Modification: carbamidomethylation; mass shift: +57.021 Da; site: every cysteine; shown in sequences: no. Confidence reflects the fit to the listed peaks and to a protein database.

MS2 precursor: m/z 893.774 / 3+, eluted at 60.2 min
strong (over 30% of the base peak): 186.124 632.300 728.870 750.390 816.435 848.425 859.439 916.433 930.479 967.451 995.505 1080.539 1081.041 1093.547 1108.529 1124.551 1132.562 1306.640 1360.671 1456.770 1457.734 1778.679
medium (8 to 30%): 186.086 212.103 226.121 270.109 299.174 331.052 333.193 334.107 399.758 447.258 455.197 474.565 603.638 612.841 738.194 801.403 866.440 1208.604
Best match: GKGM(ox)EILANYEPN(deam)LHFISEWWK
Confidence: 90%
Mods: oxidation on M4 and deamidation on N13
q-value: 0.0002
Neutral mass: 2678.300 Da
Annotated peaks:
- 186.086: AN internal
- 186.124: b(2)
- 226.121: b(3)-NH3
- 299.174: LAN internal
- 333.193: y(2)
- 334.107: GM(ox)E internal
- 632.300: b(6)
- 816.435: b(8)
- 848.425: y(6)
- 916.433: b(16)^2
- 930.479: b(9)
- 995.505: y(7)
- 1081.041: y(17)^2
- 1093.547: b(10)
- 1132.562: y(8)
- 1360.671: y(10)
- 1457.734: y(11)

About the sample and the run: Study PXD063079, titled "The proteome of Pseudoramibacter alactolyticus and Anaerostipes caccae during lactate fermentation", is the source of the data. Species listed for the study: Anaerostipes caccae and Pseudoramibacter alactolyticus. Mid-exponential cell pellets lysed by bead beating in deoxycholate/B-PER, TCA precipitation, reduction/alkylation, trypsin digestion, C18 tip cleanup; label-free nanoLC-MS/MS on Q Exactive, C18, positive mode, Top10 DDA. Recorded for this sample: material: cells; time: mid-exponential phase. Digested with trypsin. Acquisition details: instrument Q Exactive, fragmentation HCD.